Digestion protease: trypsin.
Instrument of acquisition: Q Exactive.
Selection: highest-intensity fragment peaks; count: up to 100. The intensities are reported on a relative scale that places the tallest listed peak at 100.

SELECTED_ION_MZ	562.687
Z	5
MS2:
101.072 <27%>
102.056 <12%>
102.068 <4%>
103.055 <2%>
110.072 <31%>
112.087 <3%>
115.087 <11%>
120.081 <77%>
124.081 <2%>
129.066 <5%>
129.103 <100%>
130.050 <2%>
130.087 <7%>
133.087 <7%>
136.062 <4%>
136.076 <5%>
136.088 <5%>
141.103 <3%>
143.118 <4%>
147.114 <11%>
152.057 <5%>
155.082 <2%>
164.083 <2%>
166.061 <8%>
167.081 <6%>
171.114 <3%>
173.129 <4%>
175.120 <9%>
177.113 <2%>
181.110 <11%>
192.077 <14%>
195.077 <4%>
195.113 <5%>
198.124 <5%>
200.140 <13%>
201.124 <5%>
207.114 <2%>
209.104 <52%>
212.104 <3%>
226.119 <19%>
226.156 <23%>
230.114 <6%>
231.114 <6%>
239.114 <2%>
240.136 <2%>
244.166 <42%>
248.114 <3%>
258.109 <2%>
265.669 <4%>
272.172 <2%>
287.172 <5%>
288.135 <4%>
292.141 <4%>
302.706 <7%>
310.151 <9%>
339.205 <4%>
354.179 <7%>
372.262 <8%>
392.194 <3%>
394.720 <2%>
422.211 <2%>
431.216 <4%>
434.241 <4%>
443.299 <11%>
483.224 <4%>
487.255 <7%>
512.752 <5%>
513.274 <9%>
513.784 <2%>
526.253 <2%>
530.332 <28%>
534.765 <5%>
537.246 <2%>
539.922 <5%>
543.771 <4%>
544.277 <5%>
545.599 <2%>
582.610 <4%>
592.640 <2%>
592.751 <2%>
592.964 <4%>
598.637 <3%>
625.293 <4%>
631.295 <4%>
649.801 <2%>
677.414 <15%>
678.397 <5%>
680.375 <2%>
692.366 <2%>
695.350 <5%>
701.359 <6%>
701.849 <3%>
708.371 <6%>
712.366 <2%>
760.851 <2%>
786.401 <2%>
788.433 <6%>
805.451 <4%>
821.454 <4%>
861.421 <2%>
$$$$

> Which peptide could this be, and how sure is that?
AHTQKEPS[Phospho]PQPKPQQELQFSAKPK
Estimated probability: 99%

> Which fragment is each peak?
mz,ion
129.10,y_1-H2O
120.08,F immonium
209.10,b_2
244.17,y_2
110.07,H immonium
530.33,y_5
101.07,Q immonium
226.16,y_2-H2O
226.12,int(PQ)
200.14,int(AK)
102.06,E immonium
181.11,a_2
147.11,y_1
443.30,y_4
310.15,b_3
372.26,y_3
130.09,y_1-NH3
354.18,int(PQQ)
487.26,int(TQKE)
708.37,int(PKPQQE)
788.43,y_7-NH3
230.11,int(TQ)
695.35,b_6
287.17,int(SAK)
198.12,int(PQ-CO)
805.45,y_7
431.22,b_8-H3PO4(2+)
265.67,y_5(2+)
483.22,int(PQQE)
434.24,int(FSAK)
292.14,b_3-H2O
631.30,b_16(3+)
543.77,b_10-H3PO4(2+)
339.21,y_6(2+)
212.10,int(TQ-H2O)
692.37,y_12-NH3(2+)
394.72,y_7-NH3(2+)
239.11,int(HT)
861.42,b_8-H3PO4
258.11,int(QE)
545.60,b_14(3+)

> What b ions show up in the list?
b2, b3, b6, b14 and b16.

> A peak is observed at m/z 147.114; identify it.
m/z 147.114 corresponds to y_1, i.e. the last residue (K), charge 1+.